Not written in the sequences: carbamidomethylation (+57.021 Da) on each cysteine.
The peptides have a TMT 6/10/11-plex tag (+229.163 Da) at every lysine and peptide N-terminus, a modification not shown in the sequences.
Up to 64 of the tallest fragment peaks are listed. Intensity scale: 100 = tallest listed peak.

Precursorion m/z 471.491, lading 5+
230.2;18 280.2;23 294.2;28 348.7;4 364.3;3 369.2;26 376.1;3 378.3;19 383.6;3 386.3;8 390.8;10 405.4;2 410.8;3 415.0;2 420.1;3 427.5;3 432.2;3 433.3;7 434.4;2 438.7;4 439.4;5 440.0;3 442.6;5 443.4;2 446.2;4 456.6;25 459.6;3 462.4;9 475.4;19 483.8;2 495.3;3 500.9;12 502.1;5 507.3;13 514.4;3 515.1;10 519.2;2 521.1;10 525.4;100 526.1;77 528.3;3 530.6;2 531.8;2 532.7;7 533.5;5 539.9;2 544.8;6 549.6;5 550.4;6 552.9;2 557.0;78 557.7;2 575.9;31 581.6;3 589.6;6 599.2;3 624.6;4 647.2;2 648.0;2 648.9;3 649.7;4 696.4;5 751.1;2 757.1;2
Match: KPAPPRPKPPS[Phospho]GK (prob. 99%)
Modifications: phosphorylation on S11; Molecular formula: C94[13C]16H186N23[15N]4O26P; Intensity explained: 17%; Organism: Homo sapiens; Order taken from the database: P2-A3, R6-S11, G12-K13
Fragment assignments:
230.2;18 [unknown] 280.2;23 [unknown] 294.2;28 [b1^2+] 348.7;4 [unknown] 364.3;3 [unknown] 369.2;26 [unknown] 376.1;3 [unknown] 378.3;19 [b3^2+] 383.6;3 [unknown] 386.3;8 [unknown] 390.8;10 [unknown] 405.4;2 [unknown] 410.8;3 [unknown] 415.0;2 [unknown] 420.1;3 [unknown] 427.5;3 [unknown] 432.2;3 [unknown] 433.3;7 [y2] 434.4;2 [y2 isotope] 438.7;4 [unknown] 439.4;5 [unknown] 440.0;3 [unknown] 442.6;5 [unknown] 443.4;2 [unknown] 446.2;4 [unknown] 456.6;25 [unknown] 459.6;3 [unknown] 462.4;9 [unknown] 475.4;19 [b5^2+] 483.8;2 [unknown] 495.3;3 [unknown] 500.9;12 [unknown] 502.1;5 [unknown] 507.3;13 [unknown] 514.4;3 [unknown] 515.1;10 [unknown] 519.2;2 [unknown] 521.1;10 [unknown] 525.4;100 [unknown] 526.1;77 [unknown] 528.3;3 [unknown] 530.6;2 [unknown] 531.8;2 [unknown] 532.7;7 [unknown] 533.5;5 [unknown] 539.9;2 [unknown] 544.8;6 [unknown] 549.6;5 [unknown] 550.4;6 [unknown] 552.9;2 [unknown] 557.0;78 [unknown] 557.7;2 [unknown] 575.9;31 [y7-H3PO4^2+ or y6^2+] 581.6;3 [unknown] 589.6;6 [unknown] 599.2;3 [unknown] 624.6;4 [unknown] 647.2;2 [unknown] 648.0;2 [unknown] 648.9;3 [unknown] 649.7;4 [unknown] 696.4;5 [y5-H3PO4] 751.1;2 [unknown] 757.1;2 [unknown]

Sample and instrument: organism=Homo sapiens. Measurements were performed with Orbitrap Fusion as the instrument. Expect fragment mass errors of up to 0.5 m/z.